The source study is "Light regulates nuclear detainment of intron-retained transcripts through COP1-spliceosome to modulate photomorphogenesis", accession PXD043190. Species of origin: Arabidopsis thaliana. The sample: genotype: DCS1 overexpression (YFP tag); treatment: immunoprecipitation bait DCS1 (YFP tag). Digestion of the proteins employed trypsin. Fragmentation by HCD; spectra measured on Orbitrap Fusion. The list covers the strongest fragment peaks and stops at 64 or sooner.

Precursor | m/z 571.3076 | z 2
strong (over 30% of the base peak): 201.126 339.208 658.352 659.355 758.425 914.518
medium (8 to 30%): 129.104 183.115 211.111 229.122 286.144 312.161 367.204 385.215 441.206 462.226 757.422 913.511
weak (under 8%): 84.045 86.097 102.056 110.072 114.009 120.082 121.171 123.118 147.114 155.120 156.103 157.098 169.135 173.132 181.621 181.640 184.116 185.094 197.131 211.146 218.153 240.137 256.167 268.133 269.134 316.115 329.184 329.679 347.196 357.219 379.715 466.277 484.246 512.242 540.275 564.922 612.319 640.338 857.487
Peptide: EVGVVPVDEAK
Chance of being right: 0.99
Modifications: none | Formula: C50H84N12O18 | Explained intensity: 54% | Observed mass: 1140.601 Da | Residues whose order the peaks leave open: E1-V2, P6-V7
Fragment ions: Imm-E-H2O (84.045) | a1+ (102.056) | y1-H2O+ (129.104) | y1+ (147.114) | internal VG (157.098) | internal VP-CO (169.135) | internal VP (197.131) | a2+ (201.126) | b2-H2O+ (211.111) | y2+ (218.153) | b2+ (229.122) | internal VGV (256.167) | b3-H2O+ (268.133) | b3+ (286.144) | internal PVD (312.161) | y3-H2O+ (329.184) | y6++ (329.679) | y3+ (347.196) | a4+ (357.219) | b4-H2O+ (367.204) | b4+ (385.215) | internal PVDE (441.206) | y4+ (462.226) | b5-H2O+ (466.277) | internal PVDEA (512.242) | y6-H2O+ (640.338) | y6+ (658.352) | y7+ (757.422) | y9+ (913.511)